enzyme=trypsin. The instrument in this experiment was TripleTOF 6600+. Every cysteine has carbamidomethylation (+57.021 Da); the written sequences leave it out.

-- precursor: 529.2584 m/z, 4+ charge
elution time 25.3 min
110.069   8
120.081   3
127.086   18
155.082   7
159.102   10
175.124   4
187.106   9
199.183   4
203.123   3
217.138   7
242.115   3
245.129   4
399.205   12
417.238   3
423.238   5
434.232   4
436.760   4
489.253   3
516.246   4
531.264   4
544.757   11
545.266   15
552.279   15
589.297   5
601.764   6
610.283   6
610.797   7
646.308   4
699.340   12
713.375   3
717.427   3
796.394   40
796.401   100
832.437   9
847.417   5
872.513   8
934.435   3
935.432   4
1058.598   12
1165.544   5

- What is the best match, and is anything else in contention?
  GPSSDSIHLGHMVPFEFTR - 0.99

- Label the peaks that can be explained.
  immonium H = 110.069, immonium F = 120.081, a2 = 127.086, b2 = 155.082, b3 = 242.115, int PF = 245.129, y3 = 423.238, b11 2+ = 544.757, y4 = 552.279, b12 2+ = 610.283, y10 2+ = 610.797, y5 = 699.340, y6 = 796.401

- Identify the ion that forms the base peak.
  The ion at m/z 796.401 is y6, corresponding to the last 6 residues (PFEFTR), charge 1+.

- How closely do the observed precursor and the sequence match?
  Theory gives m/z 529.2586; the error is then -0.3 ppm.

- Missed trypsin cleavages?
  No missed sites.